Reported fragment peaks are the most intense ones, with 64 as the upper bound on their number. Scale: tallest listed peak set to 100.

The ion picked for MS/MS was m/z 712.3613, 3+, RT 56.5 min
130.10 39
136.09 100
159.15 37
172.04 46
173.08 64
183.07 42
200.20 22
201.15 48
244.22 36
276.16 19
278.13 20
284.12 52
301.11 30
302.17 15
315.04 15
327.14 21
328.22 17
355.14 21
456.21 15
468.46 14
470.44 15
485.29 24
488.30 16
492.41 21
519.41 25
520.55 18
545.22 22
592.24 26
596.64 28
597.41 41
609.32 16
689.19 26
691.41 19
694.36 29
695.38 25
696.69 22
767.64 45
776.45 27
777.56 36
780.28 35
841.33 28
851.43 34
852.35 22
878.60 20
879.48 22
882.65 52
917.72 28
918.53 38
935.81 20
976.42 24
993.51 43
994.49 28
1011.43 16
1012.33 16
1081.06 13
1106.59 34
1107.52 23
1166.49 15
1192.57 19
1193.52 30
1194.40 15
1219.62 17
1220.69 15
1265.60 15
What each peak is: b2 (172.04), b3-NH3 (284.12), b3 (301.11), b4-NH3 (355.14), b5-NH3 (456.21), y4 (519.41), y6 (691.41), y15(2+) (767.64), y8 (879.48), y17(2+) (882.65), y9-NH3 (976.42), y9 (993.51), y9 M+1 (994.49), b11-H2O (1011.43), y10 (1106.59), y10 M+1 (1107.52), y11 (1219.62), y11 M+1 (1220.69)
First choice: GNEATEGSGLLLNSTGDLMKK
Estimated confidence: almost certain
Formula: C88H151N25O34S
Calculated monoisotopic mass: 2134.0576 Da
Error: +2.1 ppm
Intensity explained: 30%
Bond coverage: 10 of 20
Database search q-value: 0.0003
Protein match: Zinc finger FYVE domain-containing protein 9 (ZFYVE9, O95405)
Position in protein: 524-544
Order not fixed by the main ion series: G1-N2, T5-E6, G7-L10, S14-T15, G16-D17, L18-K21

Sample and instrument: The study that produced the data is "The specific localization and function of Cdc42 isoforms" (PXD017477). The sample is from Homo sapiens. GFP-Trap pull-down from transfected HEK cell lysates, on-bead trypsin/LysC digestion, C18 StageTip desalting; nanoLC C18 50 cm, 100 min gradient, Orbitrap Fusion with HCD and ion-trap MS/MS; Sequest HT/Proteome Discoverer search results (.msf). Proteins were cut into peptides with trypsin. Fragmentation: HCD; instrument: Orbitrap Fusion. Fragments were measured at unit resolution, so match them within 0.5 m/z.